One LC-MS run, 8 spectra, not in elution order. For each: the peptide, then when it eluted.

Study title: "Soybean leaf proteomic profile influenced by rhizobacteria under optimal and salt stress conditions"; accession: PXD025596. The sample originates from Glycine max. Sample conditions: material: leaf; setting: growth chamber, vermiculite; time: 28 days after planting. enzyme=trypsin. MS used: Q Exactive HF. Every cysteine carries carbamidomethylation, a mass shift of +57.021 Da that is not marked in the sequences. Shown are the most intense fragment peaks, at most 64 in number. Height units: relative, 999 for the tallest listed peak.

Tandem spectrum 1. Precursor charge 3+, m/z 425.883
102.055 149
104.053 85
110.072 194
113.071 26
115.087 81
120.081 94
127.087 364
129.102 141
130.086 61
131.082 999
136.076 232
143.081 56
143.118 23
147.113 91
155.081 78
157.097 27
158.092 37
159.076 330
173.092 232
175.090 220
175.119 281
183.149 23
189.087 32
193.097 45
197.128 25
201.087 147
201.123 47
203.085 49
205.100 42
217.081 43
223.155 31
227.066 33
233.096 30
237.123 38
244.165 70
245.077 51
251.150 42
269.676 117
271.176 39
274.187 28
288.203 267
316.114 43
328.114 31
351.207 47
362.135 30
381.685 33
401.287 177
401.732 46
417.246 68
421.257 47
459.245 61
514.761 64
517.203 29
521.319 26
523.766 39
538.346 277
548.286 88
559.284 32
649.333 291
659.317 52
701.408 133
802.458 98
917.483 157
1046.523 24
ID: SAAEDTYHIIR
Assignment confidence: 99%
Peak annotations:
102.055 149 imm(E)
104.053 85 ?
110.072 194 imm(H)
113.071 26 ?
115.087 81 int AA-CO
120.081 94 ?
127.087 364 ?
129.102 141 ?
130.086 61 ?
131.082 999 a2
136.076 232 imm(Y)
143.081 56 int AA
143.118 23 ?
147.113 91 ?
155.081 78 ?
157.097 27 ?
158.092 37 y1-NH3
159.076 330 b2
173.092 232 int AE-CO
175.090 220 ?
175.119 281 y1
183.149 23 ?
189.087 32 int DT-CO
193.097 45 ?
197.128 25 ?
201.087 147 int AE
201.123 47 ?
203.085 49 ?
205.100 42 ?
217.081 43 int DT
223.155 31 int HI-CO
227.066 33 int ED-H2O
233.096 30 ?
237.123 38 ?
244.165 70 ?
245.077 51 int ED
251.150 42 int HI
269.676 117 y4(2+)
271.176 39 y2-NH3
274.187 28 ?
288.203 267 y2
316.114 43 int AED
328.114 31 ?
351.207 47 y5(2+)
362.135 30 ?
381.685 33 ?
401.287 177 y3
401.732 46 y6(2+)
417.246 68 ?
421.257 47 ?
459.245 61 y7(2+)
514.761 64 y8-H2O(2+)
517.203 29 int DTYH
521.319 26 y4-NH3
523.766 39 y8(2+)
538.346 277 y4
548.286 88 ?
559.284 32 y9(2+)
649.333 291 ?
659.317 52 ?
701.408 133 y5
802.458 98 y6
917.483 157 y7
1046.523 24 y8
tR = 62.2 min

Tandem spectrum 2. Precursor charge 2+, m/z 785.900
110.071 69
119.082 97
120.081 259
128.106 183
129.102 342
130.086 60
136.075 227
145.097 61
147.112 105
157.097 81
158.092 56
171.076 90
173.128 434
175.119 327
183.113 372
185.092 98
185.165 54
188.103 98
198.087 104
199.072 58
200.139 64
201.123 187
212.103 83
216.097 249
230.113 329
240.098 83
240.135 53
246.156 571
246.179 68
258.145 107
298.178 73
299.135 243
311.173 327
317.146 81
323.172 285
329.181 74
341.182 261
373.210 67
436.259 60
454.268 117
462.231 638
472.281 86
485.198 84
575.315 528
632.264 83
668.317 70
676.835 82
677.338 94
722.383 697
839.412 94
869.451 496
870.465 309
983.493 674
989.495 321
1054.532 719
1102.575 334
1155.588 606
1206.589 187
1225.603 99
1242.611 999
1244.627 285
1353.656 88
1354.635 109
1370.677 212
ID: VTQSTANFFISEAR
Assignment confidence: 99%
Peak annotations:
110.071 69 ?
119.082 97 ?
120.081 259 imm(F)
128.106 183 ?
129.102 342 ?
130.086 60 ?
136.075 227 ?
145.097 61 ?
147.112 105 ?
157.097 81 ?
158.092 56 y1-NH3
171.076 90 ?
173.128 434 a2
175.119 327 y1
183.113 372 b2-H2O
185.092 98 ?
185.165 54 ?
188.103 98 int QS-CO
198.087 104 int QS-H2O
199.072 58 ?
200.139 64 ?
201.123 187 b2
212.103 83 int TQ-H2O
216.097 249 int QS
230.113 329 int TQ
240.098 83 ?
240.135 53 ?
246.156 571 y2
246.179 68 ?
258.145 107 ?
298.178 73 ?
299.135 243 int TQS-H2O
311.173 327 b3-H2O
317.146 81 int TQS
323.172 285 ?
329.181 74 b3
341.182 261 ?
373.210 67 ?
436.259 60 ?
454.268 117 ?
462.231 638 y4
472.281 86 ?
485.198 84 ?
575.315 528 y5
632.264 83 ?
668.317 70 ?
676.835 82 y12-H2O(2+)
677.338 94 y12-H2O(2+) 13C
722.383 697 y6
839.412 94 ?
869.451 496 y7
870.465 309 ?
983.493 674 y8
989.495 321 ?
1054.532 719 y9
1102.575 334 ?
1155.588 606 y10
1206.589 187 ?
1225.603 99 ?
1242.611 999 y11
1244.627 285 ?
1353.656 88 ?
1354.635 109 ?
1370.677 212 y12
tR = 94.2 min

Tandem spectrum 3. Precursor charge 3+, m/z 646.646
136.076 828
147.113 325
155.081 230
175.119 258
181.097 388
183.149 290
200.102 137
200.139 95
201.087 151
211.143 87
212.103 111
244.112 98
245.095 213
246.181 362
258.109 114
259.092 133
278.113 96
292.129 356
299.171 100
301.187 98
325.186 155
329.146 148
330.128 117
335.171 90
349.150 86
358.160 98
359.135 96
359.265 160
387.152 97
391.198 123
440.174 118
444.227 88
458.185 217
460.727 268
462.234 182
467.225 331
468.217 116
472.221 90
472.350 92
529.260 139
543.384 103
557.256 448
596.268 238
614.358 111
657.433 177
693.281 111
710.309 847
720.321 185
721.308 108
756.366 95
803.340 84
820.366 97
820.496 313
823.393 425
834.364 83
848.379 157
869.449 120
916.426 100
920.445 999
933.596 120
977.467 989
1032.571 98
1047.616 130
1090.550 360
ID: AGAEEVYQLGPLNEYER
Assignment confidence: 99%
Peak annotations:
136.076 828 imm(Y)
147.113 325 ?
155.081 230 int GP
175.119 258 y1
181.097 388 ?
183.149 290 int PL-CO
200.102 137 b3
200.139 95 ?
201.087 151 int AE
211.143 87 int PL
212.103 111 ?
244.112 98 ?
245.095 213 ?
246.181 362 ?
258.109 114 int GAE
259.092 133 int EE
278.113 96 ?
292.129 356 int YQ
299.171 100 int QLG
301.187 98 ?
325.186 155 int PLN
329.146 148 b4
330.128 117 int AEE
335.171 90 ?
349.150 86 ?
358.160 98 int EEV
359.135 96 ?
359.265 160 ?
387.152 97 int GAEE
391.198 123 int VYQ
440.174 118 b5-H2O
444.227 88 ?
458.185 217 b5
460.727 268 y7(2+)
462.234 182 int YQLG
467.225 331 y3
468.217 116 ?
472.221 90 ?
472.350 92 ?
529.260 139 a6
543.384 103 ?
557.256 448 b6
596.268 238 y4
614.358 111 ?
657.433 177 ?
693.281 111 y5-NH3
710.309 847 y5
720.321 185 b7
721.308 108 ?
756.366 95 ?
803.340 84 ?
820.366 97 ?
820.496 313 ?
823.393 425 y6
834.364 83 ?
848.379 157 b8
869.449 120 ?
916.426 100 ?
920.445 999 y7
933.596 120 ?
977.467 989 y8
1032.571 98 ?
1047.616 130 ?
1090.550 360 y9
Another precursor seems to contribute: M(ox)PNIYNALIVK, 2+, precursor 646.36. Ions: y1 147.113, b2 245.095, y2 246.181, y3 359.265, b4 472.221, y4 472.350, y5 543.384, y6 657.433, b7 820.366, y7 820.496, y9 1047.616
tR = 99.3 min

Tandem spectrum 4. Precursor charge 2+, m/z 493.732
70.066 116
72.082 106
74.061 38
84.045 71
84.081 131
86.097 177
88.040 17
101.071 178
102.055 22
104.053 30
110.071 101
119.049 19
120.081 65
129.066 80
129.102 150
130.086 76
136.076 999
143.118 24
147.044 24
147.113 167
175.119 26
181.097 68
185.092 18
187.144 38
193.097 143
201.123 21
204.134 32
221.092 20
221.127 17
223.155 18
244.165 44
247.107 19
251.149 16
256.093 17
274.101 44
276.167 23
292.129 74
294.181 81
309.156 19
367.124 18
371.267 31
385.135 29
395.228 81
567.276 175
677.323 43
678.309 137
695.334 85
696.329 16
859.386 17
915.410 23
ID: AGYQGDTFK
Assignment confidence: 99%
Peak annotations:
70.066 116 ?
72.082 106 ?
74.061 38 imm(T)
84.045 71 imm(Q-NH3)
84.081 131 imm(K-NH3)
86.097 177 ?
88.040 17 imm(D)
101.071 178 a2
102.055 22 ?
104.053 30 ?
110.071 101 ?
119.049 19 ?
120.081 65 imm(F)
129.066 80 b2
129.102 150 y1-H2O
130.086 76 y1-NH3
136.076 999 imm(Y)
143.118 24 ?
147.044 24 ?
147.113 167 y1
175.119 26 ?
181.097 68 ?
185.092 18 ?
187.144 38 ?
193.097 143 int GY-CO
201.123 21 ?
204.134 32 ?
221.092 20 int GY
221.127 17 ?
223.155 18 ?
244.165 44 ?
247.107 19 ?
251.149 16 ?
256.093 17 int GDT-H2O
274.101 44 int GDT
276.167 23 ?
292.129 74 b3
294.181 81 y2
309.156 19 ?
367.124 18 ?
371.267 31 ?
385.135 29 ?
395.228 81 y3
567.276 175 y5
677.323 43 y6-H2O
678.309 137 y6-NH3
695.334 85 y6
696.329 16 ?
859.386 17 ?
915.410 23 ?
tR = 48.5 min

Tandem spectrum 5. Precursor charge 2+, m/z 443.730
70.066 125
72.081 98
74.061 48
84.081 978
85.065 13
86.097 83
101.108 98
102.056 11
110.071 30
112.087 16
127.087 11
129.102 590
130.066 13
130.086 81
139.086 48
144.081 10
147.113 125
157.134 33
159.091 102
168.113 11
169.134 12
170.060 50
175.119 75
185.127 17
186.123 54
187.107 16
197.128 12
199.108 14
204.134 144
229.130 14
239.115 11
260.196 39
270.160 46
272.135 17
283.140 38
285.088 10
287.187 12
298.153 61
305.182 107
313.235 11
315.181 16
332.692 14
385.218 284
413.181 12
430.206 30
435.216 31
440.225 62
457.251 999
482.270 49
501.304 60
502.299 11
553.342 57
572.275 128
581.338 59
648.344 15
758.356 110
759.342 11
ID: KWDPANR
Assignment confidence: 95%
Peak annotations:
70.066 125 imm(P)
72.081 98 ?
74.061 48 ?
84.081 978 imm(K-NH3)
85.065 13 ?
86.097 83 ?
101.108 98 a1
102.056 11 ?
110.071 30 ?
112.087 16 imm(R-NH3)
127.087 11 ?
129.102 590 ?
130.066 13 ?
130.086 81 ?
139.086 48 ?
144.081 10 ?
147.113 125 ?
157.134 33 ?
159.091 102 imm(W)
168.113 11 ?
169.134 12 ?
170.060 50 ?
175.119 75 y1
185.127 17 ?
186.123 54 ?
187.107 16 ?
197.128 12 ?
199.108 14 ?
204.134 144 ?
229.130 14 y4(2+)
239.115 11 ?
260.196 39 ?
270.160 46 ?
272.135 17 y2-NH3
283.140 38 int PAN
285.088 10 ?
287.187 12 a2
298.153 61 b2-NH3
305.182 107 ?
313.235 11 ?
315.181 16 b2
332.692 14 ?
385.218 284 ?
413.181 12 b3-NH3
430.206 30 b3
435.216 31 parent-NH3(2+)
440.225 62 y4-NH3
457.251 999 y4
482.270 49 ?
501.304 60 ?
502.299 11 ?
553.342 57 ?
572.275 128 y5
581.338 59 ?
648.344 15 ?
758.356 110 y6
759.342 11 ?
Another precursor seems to contribute: RLDPVTGK, 2+, precursor 443.26. Ions: y1 147.113, y2 204.134, y3 305.182, b3 385.218, b4 482.270, y5 501.304, b5 581.338
tR = 38.3 min

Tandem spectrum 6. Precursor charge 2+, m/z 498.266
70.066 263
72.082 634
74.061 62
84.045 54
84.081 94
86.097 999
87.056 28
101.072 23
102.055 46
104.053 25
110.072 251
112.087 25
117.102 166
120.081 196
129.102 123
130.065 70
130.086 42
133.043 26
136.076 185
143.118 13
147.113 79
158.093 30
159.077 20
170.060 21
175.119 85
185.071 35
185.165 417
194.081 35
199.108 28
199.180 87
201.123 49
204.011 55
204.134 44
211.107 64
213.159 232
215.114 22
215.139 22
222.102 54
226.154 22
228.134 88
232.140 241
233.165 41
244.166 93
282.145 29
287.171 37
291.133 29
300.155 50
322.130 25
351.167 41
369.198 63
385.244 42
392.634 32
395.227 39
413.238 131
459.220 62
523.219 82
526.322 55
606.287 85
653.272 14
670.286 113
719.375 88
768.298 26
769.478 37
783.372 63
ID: VIIFGDM(ox)GK
Assignment confidence: 99%
Peak annotations:
70.066 263 ?
72.082 634 imm(V)
74.061 62 ?
84.045 54 ?
84.081 94 imm(K-NH3)
86.097 999 imm(L/I)
87.056 28 ?
101.072 23 ?
102.055 46 ?
104.053 25 imm(M)
110.072 251 ?
112.087 25 ?
117.102 166 ?
120.081 196 imm(F)
129.102 123 y1-H2O
130.065 70 ?
130.086 42 y1-NH3
133.043 26 ?
136.076 185 ?
143.118 13 ?
147.113 79 y1
158.093 30 ?
159.077 20 ?
170.060 21 ?
175.119 85 ?
185.071 35 ?
185.165 417 a2
194.081 35 ?
199.108 28 ?
199.180 87 ?
201.123 49 ?
204.011 55 ?
204.134 44 y2
211.107 64 ?
213.159 232 b2
215.114 22 ?
215.139 22 ?
222.102 54 ?
226.154 22 ?
228.134 88 ?
232.140 241 ?
233.165 41 ?
244.166 93 ?
282.145 29 ?
287.171 37 y3-CH4SO
291.133 29 ?
300.155 50 ?
322.130 25 ?
351.167 41 y3
369.198 63 ?
385.244 42 ?
392.634 32 ?
395.227 39 ?
413.238 131 ?
459.220 62 y5-CH4SO
523.219 82 y5
526.322 55 ?
606.287 85 y6-CH4SO
653.272 14 ?
670.286 113 y6
719.375 88 y7-CH4SO
768.298 26 ?
769.478 37 ?
783.372 63 y7
tR = 72.9 min

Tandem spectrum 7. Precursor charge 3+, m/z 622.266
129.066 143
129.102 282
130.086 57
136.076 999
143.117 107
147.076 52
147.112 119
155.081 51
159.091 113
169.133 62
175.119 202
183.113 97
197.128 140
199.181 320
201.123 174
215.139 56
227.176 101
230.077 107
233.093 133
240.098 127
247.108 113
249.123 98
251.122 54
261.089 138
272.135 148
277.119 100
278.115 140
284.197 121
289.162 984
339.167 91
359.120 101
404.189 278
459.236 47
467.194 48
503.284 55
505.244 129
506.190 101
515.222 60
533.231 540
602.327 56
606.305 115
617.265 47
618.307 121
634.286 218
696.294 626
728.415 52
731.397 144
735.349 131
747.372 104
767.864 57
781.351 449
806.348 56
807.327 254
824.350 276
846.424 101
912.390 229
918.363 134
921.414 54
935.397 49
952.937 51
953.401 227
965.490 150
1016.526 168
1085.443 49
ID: KFNDEFMEQYEDNR
Assignment confidence: 99%
Peak annotations:
129.066 143 ?
129.102 282 ?
130.086 57 ?
136.076 999 imm(Y)
143.117 107 ?
147.076 52 ?
147.112 119 ?
155.081 51 ?
159.091 113 ?
169.133 62 ?
175.119 202 y1
183.113 97 ?
197.128 140 ?
199.181 320 ?
201.123 174 ?
215.139 56 ?
227.176 101 ?
230.077 107 int ND
233.093 133 ?
240.098 127 ?
247.108 113 ?
249.123 98 int EF-CO
251.122 54 ?
261.089 138 int ME
272.135 148 y2-NH3
277.119 100 int EF
278.115 140 ?
284.197 121 ?
289.162 984 y2
339.167 91 ?
359.120 101 int NDE
404.189 278 y3
459.236 47 ?
467.194 48 ?
503.284 55 ?
505.244 129 b4
506.190 101 int FNDE
515.222 60 y4-H2O
533.231 540 y4
602.327 56 ?
606.305 115 ?
617.265 47 ?
618.307 121 ?
634.286 218 b5
696.294 626 y5
728.415 52 ?
731.397 144 ?
735.349 131 ?
747.372 104 ?
767.864 57 ?
781.351 449 b6
806.348 56 y6-H2O
807.327 254 y6-NH3
824.350 276 y6
846.424 101 ?
912.390 229 b7
918.363 134 ?
921.414 54 ?
935.397 49 ?
952.937 51 ?
953.401 227 y7
965.490 150 ?
1016.526 168 ?
1085.443 49 ?
tR = 86.2 min

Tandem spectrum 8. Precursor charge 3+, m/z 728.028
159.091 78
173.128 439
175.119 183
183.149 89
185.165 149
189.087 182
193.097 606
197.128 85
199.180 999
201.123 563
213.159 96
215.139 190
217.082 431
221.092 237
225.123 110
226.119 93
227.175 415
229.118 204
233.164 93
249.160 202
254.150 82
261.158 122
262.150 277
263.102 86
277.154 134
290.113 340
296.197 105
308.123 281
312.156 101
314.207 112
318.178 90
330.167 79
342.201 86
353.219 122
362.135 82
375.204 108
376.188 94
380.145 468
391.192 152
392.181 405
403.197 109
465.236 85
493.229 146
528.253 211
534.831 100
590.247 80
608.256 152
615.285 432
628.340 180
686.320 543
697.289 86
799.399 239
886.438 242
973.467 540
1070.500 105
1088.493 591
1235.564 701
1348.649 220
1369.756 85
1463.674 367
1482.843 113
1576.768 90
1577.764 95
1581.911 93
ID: ILSEYLDLFDSSLASHESR
Assignment confidence: 99%
Peak annotations:
159.091 78 ?
173.128 439 int LS-CO
175.119 183 y1
183.149 89 ?
185.165 149 ?
189.087 182 int SE-CO
193.097 606 ?
197.128 85 ?
199.180 999 a2
201.123 563 int LS
213.159 96 ?
215.139 190 ?
217.082 431 int SE
221.092 237 ?
225.123 110 ?
226.119 93 ?
227.175 415 b2
229.118 204 int LD
233.164 93 int LF-CO
249.160 202 int YL-CO
254.150 82 ?
261.158 122 int LF
262.150 277 y2
263.102 86 int FD
277.154 134 int YL
290.113 340 ?
296.197 105 b3-H2O
308.123 281 ?
312.156 101 int LSE-H2O
314.207 112 b3
318.178 90 ?
330.167 79 int LSE
342.201 86 int LDL
353.219 122 ?
362.135 82 int SEY-H2O
375.204 108 ?
376.188 94 int DLF
380.145 468 int SEY
391.192 152 y3
392.181 405 int YLD
403.197 109 ?
465.236 85 ?
493.229 146 int LSEY
528.253 211 y4
534.831 100 ?
590.247 80 ?
608.256 152 ?
615.285 432 y5
628.340 180 ?
686.320 543 y6
697.289 86 ?
799.399 239 y7
886.438 242 y8
973.467 540 y9
1070.500 105 ?
1088.493 591 y10
1235.564 701 y11
1348.649 220 y12
1369.756 85 ?
1463.674 367 y13
1482.843 113 ?
1576.768 90 y14
1577.764 95 y14 13C
1581.911 93 ?
tR = 119.5 min